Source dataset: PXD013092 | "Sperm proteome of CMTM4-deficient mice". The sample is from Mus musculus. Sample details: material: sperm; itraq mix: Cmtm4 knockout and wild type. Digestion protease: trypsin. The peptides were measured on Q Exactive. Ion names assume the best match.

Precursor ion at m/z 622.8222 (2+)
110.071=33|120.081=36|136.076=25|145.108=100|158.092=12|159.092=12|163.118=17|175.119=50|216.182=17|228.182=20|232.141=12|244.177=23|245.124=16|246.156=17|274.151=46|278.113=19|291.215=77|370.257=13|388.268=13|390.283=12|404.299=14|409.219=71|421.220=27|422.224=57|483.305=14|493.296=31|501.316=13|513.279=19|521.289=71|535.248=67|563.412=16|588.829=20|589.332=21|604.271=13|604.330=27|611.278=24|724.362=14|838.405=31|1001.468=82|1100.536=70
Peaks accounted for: 175.119 is y1 +R, 409.219 is y3 +FS, 611.278 is y5 +SD, 724.362 is y6 +I, 838.405 is y7 +N, 1001.468 is y8 +Y, 244.177 is b1 +(itraq4)-V, 521.289 is b3 +YN, 158.092 is y1-NH3, 245.124 is y2-NH3, 216.182 is a1, 120.081 is immonium F, 136.076 is immonium Y, 145.108 is cleaved tag
Call: (itraq4)-VYNISDFSR
P(correct): 0.99
Theoretical neutral mass: 1243.6319 Da
Precursor error: -1.6 ppm
Share of listed intensity explained: 45%
Backbone bonds with an ion: 6 of 8
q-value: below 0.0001
From protein: Acyl-CoA (8-3)-desaturase (Fads1, Q920L1)
Species: Mus musculus
Observed mass: 1243.630 Da